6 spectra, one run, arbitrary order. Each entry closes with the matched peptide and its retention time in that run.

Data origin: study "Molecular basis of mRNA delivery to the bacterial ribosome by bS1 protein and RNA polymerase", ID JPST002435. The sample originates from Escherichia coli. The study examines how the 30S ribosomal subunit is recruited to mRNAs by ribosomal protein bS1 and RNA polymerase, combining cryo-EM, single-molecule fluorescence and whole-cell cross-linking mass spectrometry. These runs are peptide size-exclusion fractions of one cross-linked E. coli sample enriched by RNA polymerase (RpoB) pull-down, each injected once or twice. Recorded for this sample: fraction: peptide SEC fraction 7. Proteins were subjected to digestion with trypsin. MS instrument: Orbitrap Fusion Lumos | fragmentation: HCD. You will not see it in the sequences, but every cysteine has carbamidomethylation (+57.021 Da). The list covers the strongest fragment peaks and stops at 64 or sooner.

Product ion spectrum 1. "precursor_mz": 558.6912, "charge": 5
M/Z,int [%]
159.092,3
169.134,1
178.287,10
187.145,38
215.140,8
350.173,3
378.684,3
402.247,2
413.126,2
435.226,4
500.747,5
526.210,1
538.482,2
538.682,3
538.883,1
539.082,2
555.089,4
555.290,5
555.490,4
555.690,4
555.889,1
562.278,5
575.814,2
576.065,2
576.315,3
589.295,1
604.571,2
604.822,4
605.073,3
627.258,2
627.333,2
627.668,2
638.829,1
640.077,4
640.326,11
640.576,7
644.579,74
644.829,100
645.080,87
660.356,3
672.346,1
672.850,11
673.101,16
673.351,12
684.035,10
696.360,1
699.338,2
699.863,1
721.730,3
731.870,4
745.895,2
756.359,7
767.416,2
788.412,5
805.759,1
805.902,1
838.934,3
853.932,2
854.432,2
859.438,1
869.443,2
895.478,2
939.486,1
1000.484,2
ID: TICDHLAVLRPDVWLMIGHCGGLR
Assignment confidence: near certain
Alternatives: none in contention
Peak annotations: 159.092: Imm-W; 187.145: a2; 215.140: b2; 350.173: y6++; 378.684: y7++; 402.247: y4; 413.126: internal CDH; 435.226: y8++; 500.747: y9++; 526.210: internal ICDH; 538.482: y23^5; 538.682: y23^5 M+1; 538.883: y23^5 M+2; 539.082: y23^5 M+3; 555.089: precursor-H2O^5; 555.290: precursor-NH3^5; 555.490: precursor-NH3^5 M+1; 555.690: precursor-NH3^5 M+2; 555.889: precursor-NH3^5 M+3; 562.278: y5; 627.258: b5; 627.333: y16+++; 627.668: y16+++ M+1; 660.356: y17+++; 684.035: y18+++; 696.360: b12++; 699.338: y6; 699.863: y12++; 721.730: y19+++; 745.895: b13++; 756.359: y7; 767.416: y20+++; 805.759: y21+++; 805.902: y14++; 838.934: b14++; 869.443: y8; 895.478: b15++; 1000.484: y9
RT: 68.9 min

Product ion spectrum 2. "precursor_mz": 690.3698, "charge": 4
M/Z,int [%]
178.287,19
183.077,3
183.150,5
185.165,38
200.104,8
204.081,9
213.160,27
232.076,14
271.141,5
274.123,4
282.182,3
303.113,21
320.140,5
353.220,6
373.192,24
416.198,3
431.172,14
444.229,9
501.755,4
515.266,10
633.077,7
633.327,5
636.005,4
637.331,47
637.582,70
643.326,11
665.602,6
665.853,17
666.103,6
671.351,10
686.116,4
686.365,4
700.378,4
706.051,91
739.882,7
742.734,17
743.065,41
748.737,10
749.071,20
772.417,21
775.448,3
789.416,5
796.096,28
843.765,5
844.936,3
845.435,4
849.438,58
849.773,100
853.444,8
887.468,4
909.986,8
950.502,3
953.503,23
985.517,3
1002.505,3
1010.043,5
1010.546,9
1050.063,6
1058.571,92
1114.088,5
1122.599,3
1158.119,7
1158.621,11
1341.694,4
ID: VLCAAQPLSIQVHPNKHNSEIGFAK
Assignment confidence: near certain
Alternatives: none in contention
Peak annotations: 185.165: a2; 200.104: internal AQ; 204.081: internal CA-CO; 213.160: b2; 232.076: internal CA; 271.141: internal AAQ; 274.123: internal LC; 303.113: internal CAA; 373.192: b3; 416.198: internal LCAA; 431.172: internal CAAQ; 444.229: b4; 501.755: y9++; 515.266: b5; 636.005: y17+++; 637.331: y23++++; 637.582: y23++++ M+1; 643.326: b6; 665.602: y24++++; 665.853: y24++++ M+1; 666.103: y24++++ M+2; 671.351: y12++; 686.116: precursor-NH3++++; 686.365: precursor-NH3++++ M+1; 700.378: b13-H2O++; 706.051: y19+++; 739.882: y13++; 748.737: y20+++; 749.071: y20+++ M+1; 772.417: y21+++; 789.416: y14++; 796.096: y22+++; 844.936: y15-NH3++; 845.435: y15-NH3++ M+1; 849.438: y23+++; 849.773: y23+++ M+1; 909.986: y16++; 953.503: y17++; 1002.505: y9; 1010.043: y18++; 1010.546: y18++ M+1; 1050.063: y19-NH3++; 1058.571: y19++; 1114.088: y20-NH3++; 1122.599: y20++; 1158.119: y21++; 1158.621: y21++ M+1; 1341.694: y12
RT: 33.0 min

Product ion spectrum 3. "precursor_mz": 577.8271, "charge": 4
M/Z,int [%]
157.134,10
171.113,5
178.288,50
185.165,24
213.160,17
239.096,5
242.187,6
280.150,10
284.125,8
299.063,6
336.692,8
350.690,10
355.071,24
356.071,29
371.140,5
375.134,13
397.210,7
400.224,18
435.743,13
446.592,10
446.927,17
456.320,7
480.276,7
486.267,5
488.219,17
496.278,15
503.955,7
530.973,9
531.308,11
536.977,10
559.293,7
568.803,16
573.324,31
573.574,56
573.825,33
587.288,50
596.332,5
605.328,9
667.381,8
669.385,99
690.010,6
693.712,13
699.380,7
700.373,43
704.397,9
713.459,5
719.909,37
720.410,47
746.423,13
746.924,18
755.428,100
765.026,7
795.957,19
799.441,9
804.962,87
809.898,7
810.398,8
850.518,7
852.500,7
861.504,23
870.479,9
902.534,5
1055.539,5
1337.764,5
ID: LVDCVIVATPNYLHKEPVIK
Assignment confidence: near certain
Alternatives: none in contention
Peak annotations: 171.113: internal VA; 185.165: a2; 213.160: b2; 242.187: y2-H2O; 375.134: internal VDC; 446.592: y11+++; 446.927: y11+++ M+1; 456.320: y4; 480.276: y12+++; 488.219: b4; 503.955: y13+++; 536.977: y14+++; 559.293: a5; 573.324: precursor-H2O++++; 573.574: precursor-NH3++++; 573.825: precursor-NH3++++ M+1; 587.288: b5; 669.385: y11++; 699.380: y18+++; 700.373: b6; 713.459: y6; 719.909: y12++; 720.410: y12++ M+1; 746.423: y13-H2O++; 746.924: y13-H2O++ M+1; 755.428: y13++; 795.957: y14-H2O++; 799.441: b7; 804.962: y14++; 850.518: y7; 852.500: y15-H2O++; 861.504: y15++; 870.479: b8; 902.534: y16-NH3++; 1337.764: y11
RT: 43.7 min

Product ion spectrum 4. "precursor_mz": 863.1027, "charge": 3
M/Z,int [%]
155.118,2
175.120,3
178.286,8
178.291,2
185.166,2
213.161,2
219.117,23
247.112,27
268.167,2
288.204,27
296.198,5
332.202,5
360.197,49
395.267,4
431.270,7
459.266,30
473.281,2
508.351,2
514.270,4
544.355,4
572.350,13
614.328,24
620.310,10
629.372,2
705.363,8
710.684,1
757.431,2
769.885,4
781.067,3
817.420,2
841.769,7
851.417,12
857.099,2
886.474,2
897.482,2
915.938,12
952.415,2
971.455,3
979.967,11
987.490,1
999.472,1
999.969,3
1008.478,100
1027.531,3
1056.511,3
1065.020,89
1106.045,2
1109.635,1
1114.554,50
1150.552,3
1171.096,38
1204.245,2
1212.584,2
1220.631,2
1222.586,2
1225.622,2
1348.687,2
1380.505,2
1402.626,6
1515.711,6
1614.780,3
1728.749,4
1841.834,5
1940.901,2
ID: M[+15.9949]VLVLGQEYEGLPDAARDPNDLR
Assignment confidence: near certain
Alternatives: none in contention
Peak annotations: 175.120: y1; 185.166: internal VL-CO; 213.161: internal VL; 219.117: a2; 247.112: b2; 268.167: internal GLP; 288.204: y2; 296.198: b3-CH4SO; 332.202: a3; 360.197: b3; 395.267: b4-CH4SO; 431.270: a4; 459.266: b4; 508.351: b5-CH4SO; 514.270: y9++; 544.355: a5; 572.350: b5; 614.328: y5; 620.310: y11++; 629.372: b6; 705.363: y13++; 757.431: b7; 769.885: y14++; 781.067: y21+++; 841.769: precursor-CH4SO+++; 851.417: y15++; 857.099: precursor-H2O+++; 886.474: b8; 915.938: y16++; 971.455: y17-NH3++; 979.967: y17++; 987.490: b18++; 999.472: y18-H2O++; 999.969: y18-NH3++; 1008.478: y18++; 1027.531: y9; 1056.511: y19-NH3++; 1065.020: y19++; 1106.045: y20-NH3++; 1114.554: y20++; 1150.552: b21++; 1171.096: y21++; 1220.631: y22++; 1222.586: y11-NH3; 1348.687: b12; 1614.780: b15-NH3; 1940.901: y17-H2O
RT: 57.4 min

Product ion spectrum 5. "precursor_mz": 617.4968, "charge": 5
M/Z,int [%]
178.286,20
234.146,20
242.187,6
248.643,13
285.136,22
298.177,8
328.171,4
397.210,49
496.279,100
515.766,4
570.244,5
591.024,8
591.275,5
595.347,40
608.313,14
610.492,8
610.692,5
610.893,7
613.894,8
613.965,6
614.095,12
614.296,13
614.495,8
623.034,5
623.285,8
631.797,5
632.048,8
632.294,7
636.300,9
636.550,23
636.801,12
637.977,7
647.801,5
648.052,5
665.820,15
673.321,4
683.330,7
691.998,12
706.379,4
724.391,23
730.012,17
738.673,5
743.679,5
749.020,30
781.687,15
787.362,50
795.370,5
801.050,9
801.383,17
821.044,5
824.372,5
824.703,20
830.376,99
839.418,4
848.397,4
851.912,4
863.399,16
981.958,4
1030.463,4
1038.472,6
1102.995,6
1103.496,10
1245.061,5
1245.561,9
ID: FHNGNLPLHENGMQIHAYNGDEVVYSK
Assignment confidence: near certain
Alternatives: none in contention
Peak annotations: 234.146: y2; 248.643: y4++; 285.136: b2; 298.177: y5++; 397.210: y3; 496.279: y4; 515.766: b9++; 570.244: b5; 595.347: y5; 613.894: precursor-H2O^5; 613.965: b16+++; 614.095: precursor-NH3^5; 614.296: precursor-NH3^5 M+1; 614.495: precursor-NH3^5 M+2; 665.820: b12++; 683.330: b6; 691.998: b18+++; 706.379: y6-H2O; 724.391: y6; 730.012: b19+++; 749.020: b20+++; 787.362: b21+++; 795.370: b14++; 801.050: y21+++; 801.383: y21+++ M+1; 830.376: b22+++; 839.418: y7; 851.912: b15++; 863.399: b23+++; 1245.061: b22++; 1245.561: b22++ M+1
RT: 34.4 min

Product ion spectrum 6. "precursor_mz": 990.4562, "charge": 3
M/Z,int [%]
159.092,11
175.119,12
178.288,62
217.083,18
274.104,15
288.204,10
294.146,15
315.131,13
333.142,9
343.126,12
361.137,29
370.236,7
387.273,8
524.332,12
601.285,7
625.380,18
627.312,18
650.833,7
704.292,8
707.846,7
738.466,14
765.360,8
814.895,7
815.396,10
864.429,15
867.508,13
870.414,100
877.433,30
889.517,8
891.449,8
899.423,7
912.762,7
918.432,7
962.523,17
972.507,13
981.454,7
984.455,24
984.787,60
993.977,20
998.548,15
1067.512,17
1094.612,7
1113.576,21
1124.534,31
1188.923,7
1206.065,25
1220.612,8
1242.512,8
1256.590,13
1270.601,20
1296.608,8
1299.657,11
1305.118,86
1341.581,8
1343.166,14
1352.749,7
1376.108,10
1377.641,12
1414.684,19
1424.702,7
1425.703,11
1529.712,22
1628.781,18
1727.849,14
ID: TDGSPTYNFCVVVDDWDMEITHVIR
Assignment confidence: near certain
Alternatives: none in contention
Peak annotations: 159.092: Imm-W; 175.119: y1; 217.083: b2; 274.104: b3; 288.204: y2; 333.142: a4; 343.126: b4-H2O; 361.137: b4; 387.273: y3; 524.332: y4; 625.380: y5; 704.292: b7-H2O; 707.846: y11++; 738.466: y6; 765.360: y12++; 814.895: y13++; 815.396: y13++ M+1; 864.429: y14++; 867.508: y7; 899.423: y22+++; 918.432: y23+++; 984.455: precursor-H2O+++; 984.787: precursor-NH3+++; 993.977: y16++; 998.548: y8; 1067.512: y17++; 1113.576: y9; 1124.534: y18++; 1206.065: y19++; 1242.512: b11; 1256.590: y20++; 1296.608: y21-NH3++; 1299.657: y10; 1305.118: y21++; 1341.581: b12; 1414.684: y11; 1529.712: y12; 1628.781: y13; 1727.849: y14
RT: 94.2 min